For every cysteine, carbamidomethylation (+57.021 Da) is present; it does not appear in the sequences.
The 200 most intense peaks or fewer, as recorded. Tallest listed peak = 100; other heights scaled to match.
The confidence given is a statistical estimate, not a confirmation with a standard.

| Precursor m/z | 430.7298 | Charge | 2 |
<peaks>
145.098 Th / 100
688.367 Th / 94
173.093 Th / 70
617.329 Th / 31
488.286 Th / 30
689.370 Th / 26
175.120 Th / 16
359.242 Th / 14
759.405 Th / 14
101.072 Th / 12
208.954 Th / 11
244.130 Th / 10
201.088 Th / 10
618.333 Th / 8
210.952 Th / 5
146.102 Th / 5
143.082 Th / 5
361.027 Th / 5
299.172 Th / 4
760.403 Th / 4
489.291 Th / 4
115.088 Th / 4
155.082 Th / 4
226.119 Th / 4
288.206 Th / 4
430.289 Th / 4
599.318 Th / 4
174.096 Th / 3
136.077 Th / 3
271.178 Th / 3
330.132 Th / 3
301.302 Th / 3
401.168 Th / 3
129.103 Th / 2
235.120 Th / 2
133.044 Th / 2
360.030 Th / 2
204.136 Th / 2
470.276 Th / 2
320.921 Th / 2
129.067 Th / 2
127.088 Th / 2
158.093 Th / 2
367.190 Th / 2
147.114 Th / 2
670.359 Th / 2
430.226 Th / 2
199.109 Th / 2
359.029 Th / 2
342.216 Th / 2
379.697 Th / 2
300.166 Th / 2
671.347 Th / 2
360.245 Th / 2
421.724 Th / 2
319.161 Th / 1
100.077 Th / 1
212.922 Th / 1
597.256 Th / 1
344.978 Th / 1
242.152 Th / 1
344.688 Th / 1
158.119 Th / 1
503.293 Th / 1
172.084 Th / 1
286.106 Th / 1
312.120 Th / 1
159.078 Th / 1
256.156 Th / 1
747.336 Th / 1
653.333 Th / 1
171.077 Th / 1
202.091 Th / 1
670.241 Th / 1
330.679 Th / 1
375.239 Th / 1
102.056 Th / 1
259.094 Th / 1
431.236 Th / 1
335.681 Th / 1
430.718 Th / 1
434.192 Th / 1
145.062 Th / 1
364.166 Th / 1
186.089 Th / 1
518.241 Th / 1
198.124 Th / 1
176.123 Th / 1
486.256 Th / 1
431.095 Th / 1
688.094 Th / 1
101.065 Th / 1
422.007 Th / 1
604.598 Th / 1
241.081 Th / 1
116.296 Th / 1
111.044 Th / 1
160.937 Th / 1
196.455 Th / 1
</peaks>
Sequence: TAAEEALR
P(correct): 0.99
Other possibilities: nothing close
Chemical formula: C35H61N11O14 | Calculated mass: 859.4399 Da | Mass error: +5.9 ppm | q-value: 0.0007 | Protein: Laminin subunit gamma-1 (LAMC1, P11047) | Location: 1382-1389 | Protein's organism: Homo sapiens | Measured neutral mass: 859.445 Da | Residues whose order the peaks leave open: none
Assignments: 145.098 a2, 688.367 y6, 173.093 b2, 617.329 y5, 488.286 y4, 689.370 y6 13C, 175.120 y1, 359.242 y3, 759.405 y7, 244.130 b3, 201.088 internal-AE, 618.333 y5 13C, 146.102 a2 13C, 143.082 internal-AA, 760.403 y7 13C, 489.291 y4 13C, 115.088 internal-AA-CO, 155.082 b2-H2O, 226.119 b3-H2O, 288.206 y2, 599.318 y5-H2O, 174.096 b2 13C, 271.178 y2-NH3, 330.132 internal-AEE, 401.168 internal-AAEE, 470.276 y4-H2O, 158.093 y1-NH3, 670.359 y6-H2O, 342.216 y3-NH3, 300.166 y5-H2O^2, 671.347 y6-NH3, 360.245 y3 13C, 421.724 parent-H2O^2, 344.688 y6^2, 312.120 internal-AEE-H2O, 202.091 internal-AE 13C, 102.056 immonium E, 259.094 internal-EE, 335.681 y6-H2O^2, 176.123 y1 13C, 241.081 internal-EE-H2O

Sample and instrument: organism=Homo sapiens. Protein cleavage by trypsin. The peptide ions were fragmented by HCD; the mass spectrometer was Q Exactive HF-X.